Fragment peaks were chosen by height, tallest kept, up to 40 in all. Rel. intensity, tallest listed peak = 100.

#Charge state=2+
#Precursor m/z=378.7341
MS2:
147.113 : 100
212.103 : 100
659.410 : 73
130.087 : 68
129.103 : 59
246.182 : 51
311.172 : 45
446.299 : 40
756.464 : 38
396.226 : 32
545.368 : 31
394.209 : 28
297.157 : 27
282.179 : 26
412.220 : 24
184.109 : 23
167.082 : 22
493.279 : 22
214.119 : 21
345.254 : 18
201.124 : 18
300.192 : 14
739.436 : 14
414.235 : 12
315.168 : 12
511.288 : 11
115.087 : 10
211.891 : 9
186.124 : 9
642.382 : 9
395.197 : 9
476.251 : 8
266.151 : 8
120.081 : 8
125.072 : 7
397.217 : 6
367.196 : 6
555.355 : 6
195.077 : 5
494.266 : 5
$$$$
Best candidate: PNVTVVK
Match confidence: 0.99
Competing matches: -
Elemental formula: C34H61N9O10; Theoretical neutral mass: 755.4541 Da; Precursor neutral mass: 755.454 Da
Assigned peaks:
y1-H2O 129.103
y1-NH3 130.087
y1 147.113
a2 184.109
int. NV-CO 186.124
b2-NH3 195.077
int. VT 201.124
b2 212.103
int. NV 214.119
y2 246.182
int. VTV-H2O 282.179
int. NVT-H2O 297.157
int. VTV 300.192
b3 311.172
int. NVT 315.168
y3 345.254
b4-H2O 394.209
b4-NH3 395.197
b4 412.220
int. NVTV 414.235
y4 446.299
b5-H2O 493.279
b5-NH3 494.266
b5 511.288
y5 545.368
y6-NH3 642.382
y6 659.410
precursor 756.464

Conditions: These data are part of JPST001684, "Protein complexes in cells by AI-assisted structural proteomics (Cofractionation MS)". The analysed material came from Bacillus subtilis subsp. subtilis str. 168. Sample conditions: strain: 168. The digest was prepared with trypsin. Mass spectrometer used: Q Exactive.